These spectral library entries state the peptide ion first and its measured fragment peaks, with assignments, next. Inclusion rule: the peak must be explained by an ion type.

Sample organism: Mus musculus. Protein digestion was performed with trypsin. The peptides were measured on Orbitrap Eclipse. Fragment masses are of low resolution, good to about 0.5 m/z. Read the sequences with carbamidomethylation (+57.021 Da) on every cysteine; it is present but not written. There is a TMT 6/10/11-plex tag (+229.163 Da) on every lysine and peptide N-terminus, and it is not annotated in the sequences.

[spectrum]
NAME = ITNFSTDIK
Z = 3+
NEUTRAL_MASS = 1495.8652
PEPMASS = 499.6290
"mz","RelativeIntensity","assignment"
"343.22","26","b1"
"376.27","74","y1"
"377.27","11","y1 M+1"
"444.24","17","b2"
"471.36","5","y2-H2O"
"489.37","43","y2"
"490.43","12","y2 M+1"
"530.43","16","a3"
"540.31","8","b3-H2O"
"558.35","100","b3"
"559.35","16","b3 M+1"
"604.38","33","y3"
"605.42","7","y3 M+1"
"705.35","43","y4 or b4"
"774.40","10","b5-H2O or y5-H2O"
"792.44","10","y5 or b5"
"1008.52","9","b7"
"1009.50","5","b7 M+1"
How sure: 99%

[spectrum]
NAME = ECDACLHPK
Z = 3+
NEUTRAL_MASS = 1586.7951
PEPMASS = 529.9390
"mz","RelativeIntensity","assignment"
"305.65","12","y3++"
"376.20","16","y1"
"442.39","3","y5++"
"473.35","100","y2"
"474.52","16","y2 M+1"
"477.67","6","y6++"
"558.27","5","b7++"
"592.38","4","y3-H2O"
"610.30","6","y3"
"634.28","30","b3"
"705.26","20","b4"
"837.27","9","a5"
"865.28","40","b5"
"866.30","10","b5 M+1"
"950.40","11","a6"
"978.42","25","b6"
"979.42","9","b6 M+1"
How sure: 99%